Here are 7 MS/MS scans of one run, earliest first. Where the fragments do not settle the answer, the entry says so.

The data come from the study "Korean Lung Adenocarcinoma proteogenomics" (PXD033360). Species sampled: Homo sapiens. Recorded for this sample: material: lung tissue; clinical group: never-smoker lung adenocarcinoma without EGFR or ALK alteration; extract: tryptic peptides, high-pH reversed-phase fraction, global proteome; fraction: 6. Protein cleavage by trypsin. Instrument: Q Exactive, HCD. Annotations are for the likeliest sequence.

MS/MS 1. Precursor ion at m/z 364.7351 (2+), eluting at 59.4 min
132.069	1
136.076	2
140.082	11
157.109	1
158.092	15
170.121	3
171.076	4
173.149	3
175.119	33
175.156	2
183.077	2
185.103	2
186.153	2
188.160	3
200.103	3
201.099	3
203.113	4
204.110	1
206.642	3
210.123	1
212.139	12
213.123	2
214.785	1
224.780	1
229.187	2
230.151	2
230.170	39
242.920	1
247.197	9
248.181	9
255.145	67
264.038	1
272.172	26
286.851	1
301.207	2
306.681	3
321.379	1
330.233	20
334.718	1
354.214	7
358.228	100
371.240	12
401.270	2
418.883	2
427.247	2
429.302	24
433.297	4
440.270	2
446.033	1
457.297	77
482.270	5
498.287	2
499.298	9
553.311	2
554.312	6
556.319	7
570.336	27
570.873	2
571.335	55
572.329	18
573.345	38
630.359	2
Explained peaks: no assignments
Proposed peptide: no peptide assigned

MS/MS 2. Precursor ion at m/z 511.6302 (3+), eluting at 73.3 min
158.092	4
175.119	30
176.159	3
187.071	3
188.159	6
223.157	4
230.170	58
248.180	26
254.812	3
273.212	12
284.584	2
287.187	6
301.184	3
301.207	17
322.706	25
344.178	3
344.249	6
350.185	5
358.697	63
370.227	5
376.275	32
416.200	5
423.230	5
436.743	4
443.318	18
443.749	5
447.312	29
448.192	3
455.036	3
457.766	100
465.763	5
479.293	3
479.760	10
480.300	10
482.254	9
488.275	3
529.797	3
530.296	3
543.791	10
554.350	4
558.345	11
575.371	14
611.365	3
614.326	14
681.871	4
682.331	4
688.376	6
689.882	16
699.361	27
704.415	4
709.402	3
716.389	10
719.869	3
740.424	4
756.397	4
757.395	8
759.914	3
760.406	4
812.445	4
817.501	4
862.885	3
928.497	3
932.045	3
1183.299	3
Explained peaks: 230.170 (cleaved tag) | 301.184 (b3++) | 350.185 (b4-NH3++) | 358.697 (b4++) | 376.275 (y1) | 447.312 (y2) | 479.760 (b6++) | 543.791 (b7++) | 558.345 (y3-NH3) | 575.371 (y3) | 699.361 (b4-NH3) | 704.415 (y4) | 716.389 (b4) | 812.445 (b5-NH3) | 817.501 (y5)
Proposed peptide: [TMT6plex]-RSQDLEQAK[TMT6plex]
Estimated probability: 90%
Elemental formula: C59[13C]8H115N17[15N]2O21
Share of listed intensity explained: 40%
Bond coverage: 6 of 8

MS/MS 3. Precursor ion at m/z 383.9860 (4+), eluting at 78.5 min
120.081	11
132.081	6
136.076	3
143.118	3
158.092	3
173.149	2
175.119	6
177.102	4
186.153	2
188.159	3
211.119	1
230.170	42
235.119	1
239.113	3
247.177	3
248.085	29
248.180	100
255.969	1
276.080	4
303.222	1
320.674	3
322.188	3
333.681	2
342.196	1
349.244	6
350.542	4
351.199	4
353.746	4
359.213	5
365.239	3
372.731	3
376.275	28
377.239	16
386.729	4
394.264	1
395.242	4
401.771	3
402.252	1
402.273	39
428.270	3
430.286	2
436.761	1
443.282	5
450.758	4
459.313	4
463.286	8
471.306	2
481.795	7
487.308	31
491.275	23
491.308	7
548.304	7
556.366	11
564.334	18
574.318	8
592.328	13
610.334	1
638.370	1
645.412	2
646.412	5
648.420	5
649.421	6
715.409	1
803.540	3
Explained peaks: no assignments
Proposed peptide: no confident match

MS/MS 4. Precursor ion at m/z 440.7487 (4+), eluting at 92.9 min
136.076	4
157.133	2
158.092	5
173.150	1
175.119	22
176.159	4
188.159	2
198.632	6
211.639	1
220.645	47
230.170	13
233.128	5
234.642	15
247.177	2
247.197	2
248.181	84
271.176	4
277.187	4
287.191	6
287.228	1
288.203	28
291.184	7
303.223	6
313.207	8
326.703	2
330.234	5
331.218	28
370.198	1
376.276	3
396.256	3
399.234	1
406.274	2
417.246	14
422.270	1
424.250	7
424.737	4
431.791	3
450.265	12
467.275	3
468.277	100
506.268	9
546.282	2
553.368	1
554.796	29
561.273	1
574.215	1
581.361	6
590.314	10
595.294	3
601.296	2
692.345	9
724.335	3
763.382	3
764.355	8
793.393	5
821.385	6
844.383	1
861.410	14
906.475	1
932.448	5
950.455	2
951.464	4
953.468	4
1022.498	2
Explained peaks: no assignments
Proposed peptide: no confident match

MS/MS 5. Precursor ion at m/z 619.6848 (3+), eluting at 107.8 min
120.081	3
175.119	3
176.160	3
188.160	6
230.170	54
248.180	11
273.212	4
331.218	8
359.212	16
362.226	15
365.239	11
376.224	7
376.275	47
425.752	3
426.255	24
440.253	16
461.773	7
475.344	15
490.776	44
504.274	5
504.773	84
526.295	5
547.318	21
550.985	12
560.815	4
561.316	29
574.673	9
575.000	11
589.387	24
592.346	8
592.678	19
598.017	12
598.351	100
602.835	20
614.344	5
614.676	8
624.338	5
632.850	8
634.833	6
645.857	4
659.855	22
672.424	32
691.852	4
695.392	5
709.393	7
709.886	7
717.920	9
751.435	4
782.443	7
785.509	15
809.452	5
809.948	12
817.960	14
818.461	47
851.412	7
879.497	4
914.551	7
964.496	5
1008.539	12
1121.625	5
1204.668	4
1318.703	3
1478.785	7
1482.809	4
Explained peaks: 230.170 (cleaved tag) | 331.218 (a1) | 359.212 (b1) | 376.275 (y1) | 440.253 (b6++) | 475.344 (y2) | 504.773 (b7++) | 561.316 (b8++) | 602.835 (b9-H2O++) | 691.852 (b10++) | 879.497 (b6) | 1008.539 (b7) | 1121.625 (b8) | 1204.668 (b9-H2O)
Proposed peptide: [TMT6plex]-EGLHGREITC[Carbamidomethyl]VK[TMT6plex]
Estimated probability: 75%
Other possibilities: other (25%)

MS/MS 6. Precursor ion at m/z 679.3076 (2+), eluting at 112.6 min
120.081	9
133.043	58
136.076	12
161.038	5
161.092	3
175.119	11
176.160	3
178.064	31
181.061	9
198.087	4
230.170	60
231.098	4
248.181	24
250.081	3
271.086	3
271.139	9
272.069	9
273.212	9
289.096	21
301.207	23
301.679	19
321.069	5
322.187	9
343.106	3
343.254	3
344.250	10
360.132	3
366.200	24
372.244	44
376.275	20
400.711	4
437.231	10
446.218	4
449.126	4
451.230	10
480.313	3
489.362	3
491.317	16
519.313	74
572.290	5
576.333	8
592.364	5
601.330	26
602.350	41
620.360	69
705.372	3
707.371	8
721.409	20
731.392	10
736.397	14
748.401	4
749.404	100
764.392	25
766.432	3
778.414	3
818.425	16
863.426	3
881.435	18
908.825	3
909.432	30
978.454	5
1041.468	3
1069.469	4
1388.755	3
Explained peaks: no assignments
Proposed peptide: not identified

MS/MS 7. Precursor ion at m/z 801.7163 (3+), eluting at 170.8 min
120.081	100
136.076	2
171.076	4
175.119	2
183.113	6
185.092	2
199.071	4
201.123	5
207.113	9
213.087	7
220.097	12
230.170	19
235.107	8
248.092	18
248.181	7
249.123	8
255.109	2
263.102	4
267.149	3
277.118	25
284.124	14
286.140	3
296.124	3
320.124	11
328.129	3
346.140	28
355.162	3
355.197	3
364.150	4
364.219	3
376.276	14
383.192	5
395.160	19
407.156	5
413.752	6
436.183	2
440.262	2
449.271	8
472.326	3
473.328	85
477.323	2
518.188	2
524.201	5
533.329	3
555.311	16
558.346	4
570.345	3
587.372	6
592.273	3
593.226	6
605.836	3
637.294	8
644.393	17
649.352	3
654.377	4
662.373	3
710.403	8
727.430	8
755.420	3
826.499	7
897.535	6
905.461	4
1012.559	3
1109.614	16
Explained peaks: no assignments
Proposed peptide: no peptide assigned